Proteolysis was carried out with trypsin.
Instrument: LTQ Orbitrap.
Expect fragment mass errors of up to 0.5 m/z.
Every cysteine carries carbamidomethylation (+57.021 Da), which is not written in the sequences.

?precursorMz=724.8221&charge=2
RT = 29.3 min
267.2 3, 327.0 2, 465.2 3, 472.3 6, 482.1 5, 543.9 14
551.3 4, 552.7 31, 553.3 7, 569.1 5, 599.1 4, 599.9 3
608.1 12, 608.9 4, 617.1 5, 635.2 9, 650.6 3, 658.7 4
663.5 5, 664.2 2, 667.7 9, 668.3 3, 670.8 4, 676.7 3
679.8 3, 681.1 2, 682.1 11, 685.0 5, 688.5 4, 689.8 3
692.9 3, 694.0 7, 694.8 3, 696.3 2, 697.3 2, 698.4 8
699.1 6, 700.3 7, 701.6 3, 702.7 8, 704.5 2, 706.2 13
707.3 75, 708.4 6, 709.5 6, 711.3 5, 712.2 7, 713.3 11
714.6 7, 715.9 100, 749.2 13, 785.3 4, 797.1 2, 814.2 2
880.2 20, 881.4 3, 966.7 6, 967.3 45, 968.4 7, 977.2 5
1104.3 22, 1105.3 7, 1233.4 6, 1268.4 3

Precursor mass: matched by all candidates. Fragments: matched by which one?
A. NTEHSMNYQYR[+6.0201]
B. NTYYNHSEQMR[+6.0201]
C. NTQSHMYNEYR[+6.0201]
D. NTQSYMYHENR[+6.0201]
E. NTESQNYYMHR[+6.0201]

Option A. For the b and y ions, the match counts are 17 for A, 7 for B, 9 for C, 7 for D and 7 for E.

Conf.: 0.99
Ion assignments:
m/z 472.3: y3
m/z 635.2: y4
m/z 749.2: y5
m/z 880.2: y6
m/z 967.3: y7
m/z 1104.3: y8
m/z 552.7: y8^2
m/z 1233.4: y9
m/z 667.7: y10^2
m/z 482.1: b4
m/z 569.1: b5
m/z 814.2: b7
m/z 977.2: b8
m/z 1105.3: b9
m/z 1268.4: b10
m/z 608.1: y9-18^2
m/z 465.2: b4-17
m/z 682.1: b6-18
m/z 797.1: b7-17
m/z 715.9: p-18^2
m/z 881.4: y6 iso1
m/z 968.4: y7 iso1